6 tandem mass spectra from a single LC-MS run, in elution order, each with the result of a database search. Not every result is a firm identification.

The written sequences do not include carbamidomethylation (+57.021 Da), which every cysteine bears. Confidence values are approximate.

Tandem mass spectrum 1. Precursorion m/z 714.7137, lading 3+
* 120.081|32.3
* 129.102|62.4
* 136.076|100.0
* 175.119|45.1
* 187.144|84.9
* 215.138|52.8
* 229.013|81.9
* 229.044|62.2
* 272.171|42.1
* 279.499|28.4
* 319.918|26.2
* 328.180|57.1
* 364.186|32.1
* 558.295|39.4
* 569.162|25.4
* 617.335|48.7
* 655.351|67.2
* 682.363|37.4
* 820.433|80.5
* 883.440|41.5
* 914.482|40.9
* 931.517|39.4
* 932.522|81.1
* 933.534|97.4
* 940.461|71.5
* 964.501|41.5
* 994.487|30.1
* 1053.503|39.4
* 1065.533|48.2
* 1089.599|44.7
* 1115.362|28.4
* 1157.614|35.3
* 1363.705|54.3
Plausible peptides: {"TLTYTAKPVGGIGGGGGPPTGAGR": "90%"}
Modified residues: none; Elemental formula: C93H152N28O30; Protein match: Zinc finger and BTB domain-containing protein 4 (ZBTB4, Q9P1Z0); Stretches of unproven order: T1-L2, T3-K7, P8-G11, P19-G23
Assigned peaks: {"136.076": "Y immonium", "175.119": "y1", "187.144": "a2", "215.138": "b2", "328.180": "y7 2+", "558.295": "y6", "655.351": "y7", "682.363": "y17 2+", "883.440": "y11", "940.461": "y12", "964.501": "y22 2+", "1089.599": "b11", "1363.705": "y17"}

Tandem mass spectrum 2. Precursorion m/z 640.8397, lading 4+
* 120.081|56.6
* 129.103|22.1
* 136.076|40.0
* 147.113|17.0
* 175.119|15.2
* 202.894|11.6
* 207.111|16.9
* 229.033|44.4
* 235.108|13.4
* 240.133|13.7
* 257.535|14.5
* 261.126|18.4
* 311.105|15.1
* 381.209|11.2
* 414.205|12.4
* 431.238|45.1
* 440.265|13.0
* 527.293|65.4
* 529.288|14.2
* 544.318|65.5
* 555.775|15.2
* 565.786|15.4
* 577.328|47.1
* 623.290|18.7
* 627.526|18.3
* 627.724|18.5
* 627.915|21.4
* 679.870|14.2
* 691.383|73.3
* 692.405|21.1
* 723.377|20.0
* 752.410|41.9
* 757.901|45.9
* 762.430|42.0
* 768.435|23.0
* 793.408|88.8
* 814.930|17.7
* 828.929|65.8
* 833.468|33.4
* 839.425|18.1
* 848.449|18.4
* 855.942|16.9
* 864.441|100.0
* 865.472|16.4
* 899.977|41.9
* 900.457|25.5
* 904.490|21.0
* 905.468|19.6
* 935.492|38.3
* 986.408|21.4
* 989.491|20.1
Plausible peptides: {"RSPVSPQLQQQHQAAAAAFLQQR": "99%"}
Modified residues: none; Elemental formula: C110H178N38O33; Protein match: Cytoplasmic polyadenylation element-binding protein 2 (CPEB2, Q7Z5Q1); Stretches of unproven order: R1-V4, P6-Q7, Q9-Q13
Assigned peaks: {"120.081": "F immonium", "175.119": "y1", "414.205": "y3-NH3", "431.238": "y3", "440.265": "b4", "527.293": "b5", "529.288": "b14 3+", "544.318": "y4", "691.383": "y5", "723.377": "internal-PQLQQQ", "752.410": "b7", "757.901": "b13 2+", "762.430": "y6", "793.408": "b14 2+", "828.929": "b15 2+", "833.468": "y7", "848.449": "y15 2+", "855.942": "b16-NH3 2+", "864.441": "b16 2+", "899.977": "b17 2+", "904.490": "y8", "935.492": "b18 2+"}

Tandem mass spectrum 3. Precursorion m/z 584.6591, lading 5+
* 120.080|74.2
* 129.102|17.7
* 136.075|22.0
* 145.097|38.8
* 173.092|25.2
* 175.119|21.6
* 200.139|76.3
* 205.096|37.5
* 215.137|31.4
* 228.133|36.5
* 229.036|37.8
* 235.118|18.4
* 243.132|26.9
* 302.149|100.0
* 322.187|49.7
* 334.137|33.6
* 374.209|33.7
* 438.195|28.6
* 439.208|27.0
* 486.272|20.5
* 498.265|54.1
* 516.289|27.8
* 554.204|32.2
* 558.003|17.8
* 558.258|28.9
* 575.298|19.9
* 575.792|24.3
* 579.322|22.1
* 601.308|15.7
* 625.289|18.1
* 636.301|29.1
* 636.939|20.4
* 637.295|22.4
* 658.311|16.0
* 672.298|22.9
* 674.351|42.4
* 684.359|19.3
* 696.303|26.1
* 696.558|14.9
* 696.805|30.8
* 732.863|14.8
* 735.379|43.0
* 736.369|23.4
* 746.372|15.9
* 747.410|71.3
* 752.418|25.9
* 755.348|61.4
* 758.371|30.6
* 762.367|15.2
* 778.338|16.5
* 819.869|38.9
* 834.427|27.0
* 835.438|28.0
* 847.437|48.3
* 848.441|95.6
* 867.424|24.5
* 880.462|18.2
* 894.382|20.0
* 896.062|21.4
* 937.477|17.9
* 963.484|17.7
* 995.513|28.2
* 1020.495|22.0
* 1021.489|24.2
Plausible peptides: {"HPPDEDFRGPPDEDFRHPPDEDFR": "90%"}
Modified residues: none; Elemental formula: C128H175N37O43; Protein match: RNA-binding protein 12B (RBM12B, Q8IXT5); Stretches of unproven order: H1-P2, P3-D14, F15-H17, P19-D22
Assigned peaks: {"120.080": "F immonium", "175.119": "y1", "235.118": "b2", "322.187": "y2", "438.195": "y7 2+", "439.208": "y10 3+", "658.311": "y10 2+", "778.338": "y6"}

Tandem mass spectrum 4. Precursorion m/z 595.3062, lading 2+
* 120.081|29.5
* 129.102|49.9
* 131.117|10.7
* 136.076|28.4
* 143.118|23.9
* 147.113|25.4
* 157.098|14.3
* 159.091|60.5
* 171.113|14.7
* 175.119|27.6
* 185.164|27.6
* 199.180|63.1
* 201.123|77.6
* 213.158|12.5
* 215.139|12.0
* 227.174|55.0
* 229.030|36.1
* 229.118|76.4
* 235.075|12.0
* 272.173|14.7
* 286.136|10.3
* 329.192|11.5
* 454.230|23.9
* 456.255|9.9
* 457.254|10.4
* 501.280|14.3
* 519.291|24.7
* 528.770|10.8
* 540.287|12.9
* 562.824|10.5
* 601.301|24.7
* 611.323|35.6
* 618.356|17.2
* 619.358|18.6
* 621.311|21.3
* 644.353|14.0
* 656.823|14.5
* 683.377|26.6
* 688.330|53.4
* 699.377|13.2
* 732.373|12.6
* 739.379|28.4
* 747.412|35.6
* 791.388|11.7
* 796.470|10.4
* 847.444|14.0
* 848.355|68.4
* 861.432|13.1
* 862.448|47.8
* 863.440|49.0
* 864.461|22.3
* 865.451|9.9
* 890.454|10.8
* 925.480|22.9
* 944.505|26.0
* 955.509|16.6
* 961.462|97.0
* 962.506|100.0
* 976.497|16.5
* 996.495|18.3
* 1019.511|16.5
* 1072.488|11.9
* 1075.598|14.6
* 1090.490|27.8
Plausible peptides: {"AVEVM[+15.9949]CIVPR": "90%"}
Modified residues: oxidation on M5; Elemental formula: C50H88N14O15S2; Protein match: Triple functional domain protein (TRIO, O75962); Stretches of unproven order: A1-V2, C6-V8
Assigned peaks: {"143.118": "a2", "171.113": "b2", "175.119": "y1", "272.173": "y2", "644.353": "y5", "791.388": "y6", "890.454": "y7", "955.509": "y8-CH4SO", "1019.511": "y8"}
Probably co-isolated: VELCSFSGYK, 2+, precursor 595.28. Ions: y1 147.113, b2 229.118, y4 454.230, y5 601.301, y6 688.330, y7 848.355, y9 1090.490

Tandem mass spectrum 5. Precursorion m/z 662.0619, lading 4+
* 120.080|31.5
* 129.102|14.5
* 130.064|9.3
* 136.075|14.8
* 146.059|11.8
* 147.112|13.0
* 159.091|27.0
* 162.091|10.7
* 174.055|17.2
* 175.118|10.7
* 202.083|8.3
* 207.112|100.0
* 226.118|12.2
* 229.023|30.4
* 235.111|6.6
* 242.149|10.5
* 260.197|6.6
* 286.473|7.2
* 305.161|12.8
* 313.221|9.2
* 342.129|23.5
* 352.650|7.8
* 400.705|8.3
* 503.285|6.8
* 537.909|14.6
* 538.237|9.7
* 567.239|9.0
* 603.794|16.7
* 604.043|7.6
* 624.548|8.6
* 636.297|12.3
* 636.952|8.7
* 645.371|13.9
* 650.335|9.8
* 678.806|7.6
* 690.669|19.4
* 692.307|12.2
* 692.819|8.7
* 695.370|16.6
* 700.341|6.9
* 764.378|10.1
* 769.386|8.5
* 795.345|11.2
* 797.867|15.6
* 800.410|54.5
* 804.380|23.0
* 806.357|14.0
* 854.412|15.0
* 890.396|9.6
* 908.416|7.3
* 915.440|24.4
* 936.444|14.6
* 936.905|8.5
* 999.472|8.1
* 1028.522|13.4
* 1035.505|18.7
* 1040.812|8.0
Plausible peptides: {"SFPEDPQHLGEWGHLDPAEENLK": "90%"}
Modified residues: none; Elemental formula: C118H169N31O39; Protein match: Zinc finger and SCAN domain-containing protein 18 (ZSCAN18, Q8TBC5); Stretches of unproven order: S1-F2, P3-D5, P6-H8, G10-H14, P17-E19, E20-N21
Assigned peaks: {"120.080": "F immonium", "129.102": "y1-H2O", "147.112": "y1", "159.091": "W immonium", "207.112": "a2", "226.118": "internal-PQ", "235.111": "b2", "260.197": "y2", "342.129": "internal-PED", "400.705": "y7 2+", "503.285": "y4", "567.239": "internal-PEDPQ", "690.669": "y18 3+", "797.867": "y14 2+", "800.410": "y7", "804.380": "y21 3+", "854.412": "y15 2+", "915.440": "y8", "1028.522": "y9", "1035.505": "y18 2+"}

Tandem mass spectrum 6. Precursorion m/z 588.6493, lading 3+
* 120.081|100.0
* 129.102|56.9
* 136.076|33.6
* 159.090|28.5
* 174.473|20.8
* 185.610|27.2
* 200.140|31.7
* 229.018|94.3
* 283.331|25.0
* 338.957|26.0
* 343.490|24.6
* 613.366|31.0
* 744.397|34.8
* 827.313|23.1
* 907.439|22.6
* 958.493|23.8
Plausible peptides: {"KVSIANMLAWSSESIK": "60%"}
Assigned peaks: {"129.102": "y1-H2O", "159.090": "W immonium", "613.366": "b6", "744.397": "b7", "907.439": "y8"}

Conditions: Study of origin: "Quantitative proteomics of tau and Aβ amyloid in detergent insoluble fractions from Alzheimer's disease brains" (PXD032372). Sample species: Homo sapiens. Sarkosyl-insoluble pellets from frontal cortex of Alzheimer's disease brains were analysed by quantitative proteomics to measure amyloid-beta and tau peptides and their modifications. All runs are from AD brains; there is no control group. Conditions of this sample: material: frontal cortex; clinical group: Alzheimer's disease. Protease: trypsin. Instrument and fragmentation method: Orbitrap Eclipse, HCD.